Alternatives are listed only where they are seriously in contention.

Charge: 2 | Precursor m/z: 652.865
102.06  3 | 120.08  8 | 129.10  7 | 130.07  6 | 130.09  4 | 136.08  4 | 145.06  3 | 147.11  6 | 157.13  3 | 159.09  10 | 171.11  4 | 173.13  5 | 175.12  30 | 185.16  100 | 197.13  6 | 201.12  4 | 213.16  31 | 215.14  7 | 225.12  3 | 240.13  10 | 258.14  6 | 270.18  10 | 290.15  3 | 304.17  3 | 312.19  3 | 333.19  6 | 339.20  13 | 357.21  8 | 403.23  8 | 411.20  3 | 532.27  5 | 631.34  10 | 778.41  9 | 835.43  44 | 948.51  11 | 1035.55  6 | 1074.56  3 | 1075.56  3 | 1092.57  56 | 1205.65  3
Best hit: VIGSIGFVELDR (prob. 99%)
Molecular formula: C59H97N15O18
Share of listed intensity explained: 85%
Bonds covered: 11 of 11
Source protein: GCN5-related N-acetyltransferase (Cthe_0233, A3DBZ3)
Residues: 85-96
Protein's organism: Acetivibrio thermocellus
Measured neutral mass: 1303.715 Da
Residues the ladder does not order: none
Annotation:
185.16	a2
1092.57	y10
835.43	y7
213.16	b2
175.12	y1
339.20	b4-H2O
948.51	y8
631.34	y5
240.13	IGS-H2O internal
270.18	b3
778.41	y6
357.21	b4
120.08	Imm-F
403.23	y3
258.14	IGS internal
1035.55	y9
532.27	y4
173.13	SI-CO internal
171.11	IG internal
201.12	SI internal
145.06	GS internal
102.06	Imm-E
1075.56	y10-H2O isotope
1074.56	y10-H2O
290.15	y2
1205.65	y11
304.17	GFV internal

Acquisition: Sample details: organism: SEM1b microbial consortium (Ruminiclostridium thermocellum, Coprothermobacter proteolyticus, Methanothermobacter thermautotrophicus and others); material: cells from culture; medium: spruce cellulose medium; time: 13 h. Enzyme used for proteolysis: trypsin. The instrument in this experiment was Q Exactive; ions were fragmented by HCD.